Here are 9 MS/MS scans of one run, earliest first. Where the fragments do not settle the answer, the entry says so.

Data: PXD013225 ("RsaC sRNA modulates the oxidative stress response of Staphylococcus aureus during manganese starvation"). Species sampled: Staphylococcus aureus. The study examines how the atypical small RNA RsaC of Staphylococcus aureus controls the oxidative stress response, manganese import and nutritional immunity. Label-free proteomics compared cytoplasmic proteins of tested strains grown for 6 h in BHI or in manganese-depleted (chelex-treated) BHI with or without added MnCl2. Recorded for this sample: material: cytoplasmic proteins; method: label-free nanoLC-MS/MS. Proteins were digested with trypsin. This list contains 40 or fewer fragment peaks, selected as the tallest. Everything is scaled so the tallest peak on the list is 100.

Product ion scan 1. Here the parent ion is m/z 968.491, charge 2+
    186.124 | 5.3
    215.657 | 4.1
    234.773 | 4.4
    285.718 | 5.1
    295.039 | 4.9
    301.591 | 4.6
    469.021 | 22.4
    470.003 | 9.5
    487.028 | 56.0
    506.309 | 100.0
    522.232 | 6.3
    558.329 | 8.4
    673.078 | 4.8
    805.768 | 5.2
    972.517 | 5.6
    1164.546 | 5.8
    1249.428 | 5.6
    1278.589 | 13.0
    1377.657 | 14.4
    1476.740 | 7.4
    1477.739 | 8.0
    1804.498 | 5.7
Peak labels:
| m/z | ion |
|---|---|
| 1164.55 | y11 |
| 1278.59 | y12 +N |
| 1377.66 | y13 +V |
| 1476.74 | y14 +V |
| 558.33 | b6 |
| 1477.74 | y14 isotope |
Best match: ATTGKVVNNTGQVC(+57.02)TAGTR at M+1, 60%

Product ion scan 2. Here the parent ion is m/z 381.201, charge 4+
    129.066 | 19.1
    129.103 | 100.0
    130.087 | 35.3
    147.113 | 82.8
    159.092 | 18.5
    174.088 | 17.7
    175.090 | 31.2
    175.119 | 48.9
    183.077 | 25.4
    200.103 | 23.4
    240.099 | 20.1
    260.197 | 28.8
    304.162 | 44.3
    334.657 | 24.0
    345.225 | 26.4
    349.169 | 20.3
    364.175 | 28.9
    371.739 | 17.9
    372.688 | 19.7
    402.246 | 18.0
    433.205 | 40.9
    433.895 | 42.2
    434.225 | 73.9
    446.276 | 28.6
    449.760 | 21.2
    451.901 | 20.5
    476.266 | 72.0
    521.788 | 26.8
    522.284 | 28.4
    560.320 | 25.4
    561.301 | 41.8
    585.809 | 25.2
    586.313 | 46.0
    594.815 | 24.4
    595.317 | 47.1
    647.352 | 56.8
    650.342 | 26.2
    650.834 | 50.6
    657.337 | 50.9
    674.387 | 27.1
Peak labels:
| m/z | ion |
|---|---|
| 175.12 | y1 +R |
| 304.16 | y2 +E |
| 433.21 | y3 +E |
| 561.30 | y4 +K |
| 674.39 | y5 +L |
| 594.82 | y9++ |
| 585.81 | y9-H2O++ |
| 175.09 | a2 |
| 586.31 | y9-H2O++ isotope |
| 595.32 | y9++ isotope |
Best match: MAQEQEKLKEER at M+3, 90%
PTMs: none; Calculated monoisotopic mass: 1517.7508 Da; Share of listed intensity explained: 26%

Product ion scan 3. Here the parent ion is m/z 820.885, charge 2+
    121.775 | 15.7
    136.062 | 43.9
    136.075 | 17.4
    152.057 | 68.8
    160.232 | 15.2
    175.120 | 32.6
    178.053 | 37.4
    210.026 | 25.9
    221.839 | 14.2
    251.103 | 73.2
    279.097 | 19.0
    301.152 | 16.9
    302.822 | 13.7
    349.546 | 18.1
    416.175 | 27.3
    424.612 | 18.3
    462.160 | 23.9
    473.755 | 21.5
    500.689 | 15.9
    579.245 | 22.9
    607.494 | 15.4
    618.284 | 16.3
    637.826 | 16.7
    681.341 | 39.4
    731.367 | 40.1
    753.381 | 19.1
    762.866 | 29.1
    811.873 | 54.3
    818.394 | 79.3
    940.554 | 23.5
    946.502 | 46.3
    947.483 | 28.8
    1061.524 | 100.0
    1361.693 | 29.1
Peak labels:
| m/z | ion |
|---|---|
| 175.12 | y1 +R |
| 618.28 | y5 |
| 731.37 | y6 +L |
| 818.39 | y7 +S |
| 946.50 | y8 +K |
| 473.76 | y8++ |
| 1061.52 | y9 +D |
| 637.83 | y11++ +NV |
| 1361.69 | y12 +S |
| 681.34 | y12++ |
| 762.87 | y13++ +Y |
| 279.10 | b2 +DY |
| 579.25 | b5 +SNV |
| 462.16 | b4-H2O |
| 251.10 | a2 |
| 811.87 | prec-NH3++ |
| 301.15 | SNV internal |
| 136.08 | immonium Y |
Best match: DYSNVDKSLNEAER at M+1, 99%
PTMs: none; Calculated monoisotopic mass: 1638.7485 Da; Share of listed intensity explained: 63%; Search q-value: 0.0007

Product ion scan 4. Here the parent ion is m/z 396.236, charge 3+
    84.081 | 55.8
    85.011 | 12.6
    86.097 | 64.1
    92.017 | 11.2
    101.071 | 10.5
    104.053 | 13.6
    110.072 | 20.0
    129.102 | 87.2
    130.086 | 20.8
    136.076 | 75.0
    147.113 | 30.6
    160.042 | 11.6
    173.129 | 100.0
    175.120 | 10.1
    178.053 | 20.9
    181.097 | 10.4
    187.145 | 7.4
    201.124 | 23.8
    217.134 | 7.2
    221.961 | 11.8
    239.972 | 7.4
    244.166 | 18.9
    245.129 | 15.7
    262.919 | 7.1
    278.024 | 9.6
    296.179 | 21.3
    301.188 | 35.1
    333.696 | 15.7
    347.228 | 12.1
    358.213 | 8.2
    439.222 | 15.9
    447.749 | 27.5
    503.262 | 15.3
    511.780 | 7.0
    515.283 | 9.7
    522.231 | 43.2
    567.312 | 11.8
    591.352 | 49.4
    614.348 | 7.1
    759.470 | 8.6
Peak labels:
| m/z | ion |
|---|---|
| 147.11 | y1 +K |
| 301.19 | y3 +PG |
| 515.28 | b5 |
| 614.35 | b6 +V |
| 129.10 | y1-H2O |
| 130.09 | y1-NH3 |
| 511.78 | b11-NH3++ |
| 84.08 | immonium K-NH3 |
| 86.10 | immonium L/I |
Best match: KSALDVASLPGK at M+1, 65%

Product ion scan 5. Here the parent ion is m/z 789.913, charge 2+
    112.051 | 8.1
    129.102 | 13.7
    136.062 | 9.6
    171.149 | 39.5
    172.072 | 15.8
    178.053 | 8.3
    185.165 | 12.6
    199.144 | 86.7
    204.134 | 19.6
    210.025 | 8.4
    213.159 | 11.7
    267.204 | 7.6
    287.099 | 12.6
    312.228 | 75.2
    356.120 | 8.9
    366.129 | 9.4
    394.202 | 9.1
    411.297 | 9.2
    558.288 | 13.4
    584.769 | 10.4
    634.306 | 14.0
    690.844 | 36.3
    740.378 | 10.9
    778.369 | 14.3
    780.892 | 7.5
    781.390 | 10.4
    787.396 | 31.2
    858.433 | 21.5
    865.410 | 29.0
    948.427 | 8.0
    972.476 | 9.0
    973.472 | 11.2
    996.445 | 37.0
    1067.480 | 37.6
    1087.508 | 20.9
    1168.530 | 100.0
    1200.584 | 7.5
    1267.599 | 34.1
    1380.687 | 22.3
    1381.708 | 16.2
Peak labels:
| m/z | ion |
|---|---|
| 204.13 | y2 +GK |
| 778.37 | y8 |
| 865.41 | y9 +S |
| 996.45 | y10 +M |
| 1067.48 | y11 +A |
| 1168.53 | y12 +T |
| 584.77 | y12++ |
| 1267.60 | y13 +V |
| 634.31 | y13++ |
| 1380.69 | y14 +L |
| 690.84 | y14++ |
| 740.38 | y15++ +V |
| 199.14 | b2 +VV |
| 312.23 | b3 +L |
| 411.30 | b4 +V |
| 129.10 | y1-H2O |
| 171.15 | a2 |
| 185.17 | VL-CO internal |
| 213.16 | VL internal |
Best match: VVLVTAMSPTPAGEGK + a sodium ion in place of a proton (+21.982 Da) (site open), 90%

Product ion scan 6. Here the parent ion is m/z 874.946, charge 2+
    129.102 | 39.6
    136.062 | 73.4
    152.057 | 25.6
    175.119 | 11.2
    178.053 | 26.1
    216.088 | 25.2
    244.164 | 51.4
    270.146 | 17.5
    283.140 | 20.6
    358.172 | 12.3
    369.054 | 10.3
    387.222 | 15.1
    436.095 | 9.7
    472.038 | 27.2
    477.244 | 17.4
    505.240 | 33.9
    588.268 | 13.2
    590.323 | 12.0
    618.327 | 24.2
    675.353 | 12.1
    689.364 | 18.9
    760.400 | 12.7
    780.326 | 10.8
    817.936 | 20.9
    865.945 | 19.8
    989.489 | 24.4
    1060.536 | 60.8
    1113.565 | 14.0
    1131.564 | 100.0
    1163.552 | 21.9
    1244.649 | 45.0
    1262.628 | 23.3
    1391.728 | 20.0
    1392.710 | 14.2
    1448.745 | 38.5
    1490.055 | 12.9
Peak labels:
| m/z | ion |
|---|---|
| 244.16 | y2 +PK |
| 989.49 | y10 |
| 1060.54 | y11 +A |
| 1131.56 | y12 +A |
| 1244.65 | y13 +I |
| 1391.73 | y14 +F |
| 1448.75 | y15 +G |
| 358.17 | b4 |
| 505.24 | b5 +F |
| 618.33 | b6 +I |
| 689.36 | b7 +A |
| 760.40 | b8 +A |
| 129.10 | y1-H2O |
| 1113.57 | y12-H2O |
| 283.14 | b3-H2O |
| 477.24 | a5 |
| 865.95 | prec-H2O++ |
Best match: N(+0.98)GKGFIAALDQSGGSTPK, 85%
PTMs: deamidation on N1; Calculated monoisotopic mass: 1747.8741 Da; Share of listed intensity explained: 59%; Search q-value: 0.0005

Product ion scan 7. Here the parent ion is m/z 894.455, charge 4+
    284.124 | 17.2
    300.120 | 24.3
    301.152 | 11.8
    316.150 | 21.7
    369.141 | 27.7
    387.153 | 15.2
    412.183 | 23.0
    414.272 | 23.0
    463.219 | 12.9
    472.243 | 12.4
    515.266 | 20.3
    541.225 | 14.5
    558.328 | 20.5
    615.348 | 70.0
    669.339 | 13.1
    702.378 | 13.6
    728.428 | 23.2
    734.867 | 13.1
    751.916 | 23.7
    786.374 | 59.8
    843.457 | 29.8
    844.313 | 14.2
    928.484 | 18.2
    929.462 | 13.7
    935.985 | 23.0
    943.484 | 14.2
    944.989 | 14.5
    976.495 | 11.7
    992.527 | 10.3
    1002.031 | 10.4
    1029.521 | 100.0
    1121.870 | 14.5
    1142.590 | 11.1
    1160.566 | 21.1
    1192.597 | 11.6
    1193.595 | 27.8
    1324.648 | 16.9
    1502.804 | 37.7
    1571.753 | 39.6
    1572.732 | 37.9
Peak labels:
| m/z | ion |
|---|---|
| 558.33 | y5 |
| 615.35 | y6 +G |
| 728.43 | y7 +I |
| 843.46 | y8 +D |
| 1160.57 | y11 +EGM |
| 1571.75 | y15 |
| 786.37 | y15++ |
| 702.38 | b13++ |
| 1502.80 | b14 +V |
| 751.92 | b14++ |
| 944.99 | b18++ |
| 935.99 | b18-H2O++ |
| 992.53 | b19-H2O++ |
| 284.12 | PAD internal |
| 300.12 | PSD internal |
| 316.15 | DSI internal |
| 387.15 | PSDS internal |
| 412.18 | PADQ internal |
| 414.27 | AKIT internal |
| 541.23 | PADQE internal |
Best match: VAKEFSNDAKITVVPSDSIPADQEGMDIGPNTVK at M+2, 90%
PTMs: none; Calculated monoisotopic mass: 3571.7716 Da; Share of listed intensity explained: 56%; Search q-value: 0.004

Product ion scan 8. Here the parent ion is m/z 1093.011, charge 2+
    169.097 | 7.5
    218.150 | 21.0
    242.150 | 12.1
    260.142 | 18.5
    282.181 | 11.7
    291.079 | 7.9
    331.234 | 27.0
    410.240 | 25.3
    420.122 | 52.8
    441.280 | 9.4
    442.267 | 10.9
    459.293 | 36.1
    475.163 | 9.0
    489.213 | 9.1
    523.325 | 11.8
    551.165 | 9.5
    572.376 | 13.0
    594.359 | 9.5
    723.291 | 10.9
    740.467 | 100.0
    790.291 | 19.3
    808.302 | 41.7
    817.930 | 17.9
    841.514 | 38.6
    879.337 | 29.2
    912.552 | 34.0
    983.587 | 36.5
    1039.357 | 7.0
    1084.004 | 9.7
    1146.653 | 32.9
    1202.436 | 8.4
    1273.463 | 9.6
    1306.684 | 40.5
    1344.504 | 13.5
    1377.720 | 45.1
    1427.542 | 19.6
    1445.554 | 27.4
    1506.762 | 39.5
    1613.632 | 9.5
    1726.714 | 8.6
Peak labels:
| m/z | ion |
|---|---|
| 218.15 | y2 +AK |
| 331.23 | y3 +L |
| 459.29 | y4 +Q |
| 572.38 | y5 +I |
| 740.47 | y7 +PA |
| 841.51 | y8 +T |
| 912.55 | y9 +A |
| 983.59 | y10 +A |
| 1146.65 | y11 +Y |
| 1306.68 | y12 +C(+57.02) |
| 1377.72 | y13 +A |
| 1506.76 | y14 +E |
| 817.93 | y15++ +K |
| 291.08 | b2 +C(+39.99)F |
| 420.12 | b3 +E |
| 551.17 | b4 +M |
| 808.30 | b6 +KE |
| 879.34 | b7 +A |
| 1039.36 | b8 +C(+57.02) |
| 1202.44 | b9 +Y |
| 1273.46 | b10 +A |
| 1344.50 | b11 +A |
| 1445.55 | b12 +T |
| 1613.63 | b14 +PA |
| 1726.71 | b15 +I |
| 441.28 | y4-H2O |
| 442.27 | y4-NH3 |
| 790.29 | b6-H2O |
| 1427.54 | b12-H2O |
| 1084.00 | prec-H2O++ |
| 169.10 | PA internal |
| 242.15 | IQ internal |
| 260.14 | MK internal |
| 282.18 | PAI internal |
| 410.24 | PAIQ internal |
| 489.21 | KEAC(+57.02) internal |
| 523.33 | PAIQL internal |
| 594.36 | PAIQLA internal |
Best match: C(+39.99)FEMKEAC(+57.02)YAATPAIQLAK, 75%

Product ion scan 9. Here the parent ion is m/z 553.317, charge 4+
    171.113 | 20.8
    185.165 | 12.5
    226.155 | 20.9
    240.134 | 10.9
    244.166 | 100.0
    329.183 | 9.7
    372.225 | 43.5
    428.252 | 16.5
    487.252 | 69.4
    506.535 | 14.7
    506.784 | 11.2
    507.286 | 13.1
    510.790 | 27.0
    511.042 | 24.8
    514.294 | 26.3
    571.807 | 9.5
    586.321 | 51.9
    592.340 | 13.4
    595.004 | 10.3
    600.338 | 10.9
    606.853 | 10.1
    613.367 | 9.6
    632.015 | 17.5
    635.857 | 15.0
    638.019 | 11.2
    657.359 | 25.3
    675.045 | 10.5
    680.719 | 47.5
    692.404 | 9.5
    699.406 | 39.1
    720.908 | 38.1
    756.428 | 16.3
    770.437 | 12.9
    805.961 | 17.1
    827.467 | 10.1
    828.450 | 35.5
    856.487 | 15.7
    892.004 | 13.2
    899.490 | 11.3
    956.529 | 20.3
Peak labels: none made
Best match: unknown